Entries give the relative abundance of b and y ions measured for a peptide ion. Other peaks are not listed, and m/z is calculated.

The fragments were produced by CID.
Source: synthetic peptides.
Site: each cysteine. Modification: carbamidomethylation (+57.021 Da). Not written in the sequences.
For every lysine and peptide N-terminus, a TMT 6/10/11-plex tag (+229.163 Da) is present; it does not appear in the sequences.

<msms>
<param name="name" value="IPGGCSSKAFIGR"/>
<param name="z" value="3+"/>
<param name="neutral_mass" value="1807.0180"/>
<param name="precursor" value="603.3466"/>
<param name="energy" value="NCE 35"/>
<mz>343.254 547.830 563.330 623.355 656.356 658.873 684.866 732.408 733.393 788.950 817.460</mz>
<RelativeIntensity>13 1 1 1 2 3 3 7 100 3 4</RelativeIntensity>
<assignment>"b1" "y8²⁺" "y5" "b8²⁺" "y10²⁺" "b9²⁺" "y11²⁺" "b10²⁺" "y12²⁺" "b11²⁺" "b12²⁺"</assignment>
</msms>

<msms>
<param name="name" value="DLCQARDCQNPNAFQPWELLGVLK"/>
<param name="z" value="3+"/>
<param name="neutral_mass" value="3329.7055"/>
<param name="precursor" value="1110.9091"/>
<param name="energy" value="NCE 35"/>
<mz>345.197 376.276 458.281 487.258 489.360 544.771 588.428 618.312 642.400 645.450 688.816 746.370 758.534 794.364 815.482 817.408 851.385 871.618 872.503 886.904 921.030 960.438 973.509 1000.660 1024.467 1072.994 1088.536 1166.033 1186.740 1230.555 1257.660 1283.792 1287.097 1293.178 1343.639 1357.208 1372.150 1376.625 1411.851 1421.684 1437.223 1478.226 1490.668 1493.765 1558.919 1587.721 1629.957 1701.763 1744.000 1772.801 1841.052 1919.869</mz>
<RelativeIntensity>3 10 2 2 17 14 7 2 2 30 2 14 15 7 1 3 14 16 7 13 1 35 2 11 100 14 15 10 5 31 4 63 26 2 37 2 8 8 10 22 6 9 17 20 6 18 2 2 1 3 3 4</RelativeIntensity>
<assignment>"b1" "y1" "b2" "b6²⁺" "y2" "b7²⁺" "y3" "b3" "y9²⁺" "y4" "b9²⁺" "b4" "y5" "b11²⁺" "y12²⁺" "b5" "b12²⁺" "y6" "y13²⁺" "b13²⁺" "y14²⁺" "b14²⁺" "b6" "y7" "b15²⁺" "b16²⁺" "b7" "b17²⁺" "y8" "b18²⁺" "y19²⁺" "y9" "b19²⁺" "y20²⁺" "b20²⁺" "y21²⁺" "b21²⁺" "b9" "y10" "b22²⁺" "y22²⁺" "b23²⁺" "b10" "y23²⁺" "y11" "b11" "y12" "b12" "y13" "b13" "y14" "b14"</assignment>
</msms>

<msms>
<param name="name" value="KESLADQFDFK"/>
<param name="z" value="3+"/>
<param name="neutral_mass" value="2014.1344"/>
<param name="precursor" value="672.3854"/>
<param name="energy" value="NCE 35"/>
<mz>294.218 358.739 376.276 402.255 458.797 494.316 523.344 551.829 587.428 606.827 615.858 638.371 650.343 689.393 716.471 746.906 785.440 820.440 913.498 916.587 987.624 1028.525 1099.562 1102.651 1230.709 1299.678</mz>
<RelativeIntensity>1 8 8 9 11 14 39 100 1 2 28 19 1 8 1 37 15 6 22 2 2 5 3 4 1 1</RelativeIntensity>
<assignment>"b1²⁺" "b2²⁺" "y1" "b3²⁺" "b4²⁺" "b5²⁺" "y2" "b6²⁺" "b1" "y8²⁺" "b7²⁺" "y3" "y9²⁺" "b8²⁺" "b2" "b9²⁺" "y4" "b10²⁺" "y5" "b4" "b5" "y6" "y7" "b6" "b7" "y9"</assignment>
</msms>

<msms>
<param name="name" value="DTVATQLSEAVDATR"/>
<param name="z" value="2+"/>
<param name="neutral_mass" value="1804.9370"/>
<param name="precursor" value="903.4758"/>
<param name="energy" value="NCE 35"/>
<mz>276.167 345.197 347.204 446.245 462.231 481.251 545.313 561.299 595.804 616.350 631.323 632.336 680.857 717.398 731.381 761.379 845.457 848.411 958.541 961.495 1045.573 1089.553 1174.615 1190.601 1245.652 1261.638 1344.721 1360.707 1459.748 1461.754 1530.785 1631.833</mz>
<RelativeIntensity>1 46 75 48 17 2 58 17 2 69 4 58 5 39 7 23 71 57 51 48 23 32 41 70 32 97 28 38 100 58 7 16</RelativeIntensity>
<assignment>"y2" "b1" "y3" "b2" "y4" "y9²⁺" "b3" "y5" "y11²⁺" "b4" "y12²⁺" "y6" "y13²⁺" "b5" "y14²⁺" "y7" "b6" "y8" "b7" "y9" "b8" "y10" "b9" "y11" "b10" "y12" "b11" "y13" "b12" "y14" "b13" "b14"</assignment>
</msms>

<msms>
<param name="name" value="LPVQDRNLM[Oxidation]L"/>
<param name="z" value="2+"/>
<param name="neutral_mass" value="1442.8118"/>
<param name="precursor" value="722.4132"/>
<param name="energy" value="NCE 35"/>
<mz>343.254 583.348 656.866 662.365 782.461 1101.572</mz>
<RelativeIntensity>64 9 27 27 45 100</RelativeIntensity>
<assignment>"b1" "b8²⁺" "b9²⁺" "y5" "b5" "y9"</assignment>
</msms>

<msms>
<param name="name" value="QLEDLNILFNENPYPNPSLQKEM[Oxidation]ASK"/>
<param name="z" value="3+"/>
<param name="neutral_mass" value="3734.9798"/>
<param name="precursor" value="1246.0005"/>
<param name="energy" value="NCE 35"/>
<mz>376.276 463.308 471.313 534.345 600.355 681.380 715.382 796.958 810.423 828.466 853.979 902.506 942.509 984.037 1032.564 1055.593 1089.585 1154.106 1167.681 1168.677 1211.128 1315.746 1341.204 1397.746 1408.823 1429.789 1454.768 1463.789 1495.855 1511.310 1558.831 1568.823 1592.908 1601.828 1633.344 1637.347 1672.874 1680.863 1689.886 1706.951 1804.004 1932.990</mz>
<RelativeIntensity>8 4 4 8 12 4 40 40 4 16 8 80 32 12 100 48 52 8 16 64 52 32 28 8 4 8 8 8 8 52 28 8 24 8 8 12 68 4 8 4 32 28</RelativeIntensity>
<assignment>"y1" "y2" "b2" "y3" "b3" "y4" "b4" "y10²⁺" "y5" "b5" "y11²⁺" "y12²⁺" "b6" "y13²⁺" "y14²⁺" "b7" "y15²⁺" "y16²⁺" "y6" "b8" "y17²⁺" "b9" "y19²⁺" "y20²⁺" "y8" "b10" "y21²⁺" "b21²⁺" "y9" "y22²⁺" "b11" "y23²⁺" "y10" "b23²⁺" "y24²⁺" "b24²⁺" "b12" "b25²⁺" "y25²⁺" "y11" "y12" "b14"</assignment>
</msms>

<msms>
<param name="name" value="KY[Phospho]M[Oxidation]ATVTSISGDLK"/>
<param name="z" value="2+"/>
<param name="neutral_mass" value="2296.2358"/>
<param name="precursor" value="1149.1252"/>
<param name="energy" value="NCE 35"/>
<mz>376.276 489.360 525.306 587.428 604.387 661.408 675.351 734.400 748.440 775.409 830.458 847.435 855.915 861.524 904.949 948.556 961.491 977.493 1048.530 1049.604 1149.578 1248.646 1249.720 1320.757 1349.694 1436.726 1467.793 1549.810 1636.842 1693.864 1710.822 1808.891 1921.975</mz>
<RelativeIntensity>25 100 1 18 7 19 4 2 43 4 11 6 9 20 11 33 9 12 18 77 1 18 23 6 3 1 12 6 4 5 13 61 11</RelativeIntensity>
<assignment>"y1" "y2" "y8²⁺" "b1" "y3" "y4" "b7²⁺" "y12²⁺" "y5" "b9²⁺" "b2" "b11²⁺" "y13²⁺" "y6" "b12²⁺" "y7" "b13²⁺" "b3" "b4" "y8" "b5" "b6" "y10" "y11" "b7" "b8" "y12" "b9" "b10" "b11" "y13" "b12" "b13"</assignment>
</msms>

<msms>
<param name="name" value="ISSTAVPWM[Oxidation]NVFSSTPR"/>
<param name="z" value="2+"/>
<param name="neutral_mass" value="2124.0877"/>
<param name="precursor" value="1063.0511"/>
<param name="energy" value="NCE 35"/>
<mz>343.254 517.318 618.366 689.403 788.472 1337.631 1436.699 1782.848</mz>
<RelativeIntensity>4 4 13 52 100 65 9 4</RelativeIntensity>
<assignment>"b1" "b3" "b4" "b5" "b6" "y11" "y12" "y16"</assignment>
</msms>

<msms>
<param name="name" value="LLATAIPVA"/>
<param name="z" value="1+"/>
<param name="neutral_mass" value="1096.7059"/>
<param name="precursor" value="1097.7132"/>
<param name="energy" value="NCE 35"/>
<mz>456.338 527.375 628.423 699.460 812.544 909.597 1008.665</mz>
<RelativeIntensity>2 3 4 27 100 1 7</RelativeIntensity>
<assignment>"b2" "b3" "b4" "b5" "b6" "b7" "b8"</assignment>
</msms>

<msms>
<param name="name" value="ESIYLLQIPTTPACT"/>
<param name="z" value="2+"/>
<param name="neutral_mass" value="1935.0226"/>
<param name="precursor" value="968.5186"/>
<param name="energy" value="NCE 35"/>
<mz>448.186 549.234 559.329 722.392 747.334 835.476 860.418 948.560 988.477 1076.619 1101.561 1189.703 1214.645 1377.708 1387.803 1488.851</mz>
<RelativeIntensity>12 2 1 2 100 5 13 9 5 13 3 97 2 1 1 13</RelativeIntensity>
<assignment>"y4" "y5" "b3" "b4" "y7" "b5" "y8" "b6" "y9" "b7" "y10" "b8" "y11" "y12" "b10" "b11"</assignment>
</msms>